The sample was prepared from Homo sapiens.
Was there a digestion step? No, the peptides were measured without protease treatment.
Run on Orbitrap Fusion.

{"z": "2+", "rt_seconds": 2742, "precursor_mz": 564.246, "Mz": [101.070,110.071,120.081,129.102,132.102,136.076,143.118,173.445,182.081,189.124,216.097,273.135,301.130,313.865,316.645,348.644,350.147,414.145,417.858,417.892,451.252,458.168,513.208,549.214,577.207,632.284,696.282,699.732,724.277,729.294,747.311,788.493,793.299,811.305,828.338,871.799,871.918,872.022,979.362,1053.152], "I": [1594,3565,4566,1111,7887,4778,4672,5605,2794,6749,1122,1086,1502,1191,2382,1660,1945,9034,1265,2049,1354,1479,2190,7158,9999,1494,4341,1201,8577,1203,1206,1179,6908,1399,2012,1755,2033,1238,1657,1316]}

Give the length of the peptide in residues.
9 residues long.

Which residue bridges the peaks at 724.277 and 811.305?
Spacing 87.028 -> serine (S), residue mass 87.032.

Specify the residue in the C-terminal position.
Residue: leucine or isoleucine (L/I).

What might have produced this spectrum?
- M[+15.9949]EHYFSQGL - 99%

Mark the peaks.
132.10	y1
189.12	y2
414.15	b3
577.21	b4
724.28	b5
811.31	b6
350.15	b3-CH4SO
513.21	b4-CH4SO
747.31	b6-CH4SO
793.30	b6-H2O
979.36	b8-NH3
549.21	a4
696.28	a5
216.10	int SQ
273.14	int HY-CO
301.13	int HY
101.07	immonium Q
110.07	immonium H
120.08	immonium F
136.08	immonium Y

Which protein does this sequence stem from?
Phosphoacetylglucosamine mutase (PGM3, O95394), residues 224 to 232.

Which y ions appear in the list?
y1 and y2.

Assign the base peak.
m/z 577.207: b4, the first 4 residues (MEHY), charge 1+.

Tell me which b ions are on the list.
b3, b4, b5 and b6.